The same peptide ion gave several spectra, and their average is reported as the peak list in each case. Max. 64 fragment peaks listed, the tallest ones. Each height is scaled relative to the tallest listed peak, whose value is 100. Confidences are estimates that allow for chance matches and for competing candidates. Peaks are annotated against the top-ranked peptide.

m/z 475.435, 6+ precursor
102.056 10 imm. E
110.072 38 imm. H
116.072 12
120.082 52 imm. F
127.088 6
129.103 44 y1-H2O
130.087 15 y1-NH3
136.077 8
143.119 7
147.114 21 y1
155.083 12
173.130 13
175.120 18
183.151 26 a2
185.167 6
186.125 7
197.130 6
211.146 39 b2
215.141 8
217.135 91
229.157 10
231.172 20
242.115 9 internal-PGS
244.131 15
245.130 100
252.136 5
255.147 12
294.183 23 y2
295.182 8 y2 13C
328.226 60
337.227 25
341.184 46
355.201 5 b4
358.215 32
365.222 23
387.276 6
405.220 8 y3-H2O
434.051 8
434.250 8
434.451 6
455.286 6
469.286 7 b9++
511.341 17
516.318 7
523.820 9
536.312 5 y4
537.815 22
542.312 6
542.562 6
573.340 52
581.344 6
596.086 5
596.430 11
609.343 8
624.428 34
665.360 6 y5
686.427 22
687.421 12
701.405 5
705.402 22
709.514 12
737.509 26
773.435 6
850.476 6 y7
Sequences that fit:
1. LPGSLVDVRPVRDTLHLEGKELEFK: high
Share of listed intensity explained: 27%
Organism: Escherichia coli

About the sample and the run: Sample from Escherichia coli. Fragmented using HCD.